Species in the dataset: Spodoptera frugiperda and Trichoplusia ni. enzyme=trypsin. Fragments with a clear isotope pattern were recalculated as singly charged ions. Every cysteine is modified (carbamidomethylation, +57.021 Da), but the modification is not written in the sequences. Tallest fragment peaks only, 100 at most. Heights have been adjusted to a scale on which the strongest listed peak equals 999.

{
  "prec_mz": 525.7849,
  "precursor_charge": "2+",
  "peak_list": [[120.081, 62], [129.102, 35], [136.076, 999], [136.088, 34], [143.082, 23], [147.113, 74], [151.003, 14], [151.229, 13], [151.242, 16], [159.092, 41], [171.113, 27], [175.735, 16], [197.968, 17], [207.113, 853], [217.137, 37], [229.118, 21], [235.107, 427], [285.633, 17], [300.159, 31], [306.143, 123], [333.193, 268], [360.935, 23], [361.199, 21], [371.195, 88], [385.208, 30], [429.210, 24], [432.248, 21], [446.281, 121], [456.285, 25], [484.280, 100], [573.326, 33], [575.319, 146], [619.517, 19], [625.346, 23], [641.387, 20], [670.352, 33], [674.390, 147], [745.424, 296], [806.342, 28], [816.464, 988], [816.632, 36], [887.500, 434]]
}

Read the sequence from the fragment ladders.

The precursor m/z of 525.7849 at charge 2+ translates to a neutral mass of 1049.555 Da.

y series, reading in from the C-terminus, initial value water plus a proton (19.018):
y1 147.113: +128.095 = K
y2 333.193: +186.080 = W
y3 446.281: +113.088 = L/I
y4 575.319: +129.038 = E
y5 674.390: +99.071 = V
y6 745.424: +71.034 = A
y7 816.464: +71.040 = A
y8 887.500: +71.036 = A
From the final y ion to the whole peptide (MH+): 163.06 = Y

The b ladder begins at 1.007 (a proton) and is read from the N-terminus:
b2 235.107: +234.100 = tentatively A + Y, or F + S, or H + P, order unknown
b3 306.143: +71.036 = A

We match the spectrum to YAAAVELWK, calculated mass 1049.555 Da. Note that the steps do not separate L from I.

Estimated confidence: 99%
Explained peaks:
- y1, 147.113
- y2, 333.193
- y3, 446.281
- y4, 575.319
- y5, 674.390
- y6, 745.424
- y7, 816.464
- y8, 887.500
- b2, 235.107
- b3, 306.143
- y1-H2O, 129.102
- a2, 207.113
- int AA, 143.082
- int AV, 171.113
- int VE, 229.118
- int AAVE, 371.195
- Y immonium, 136.076
- W immonium, 159.092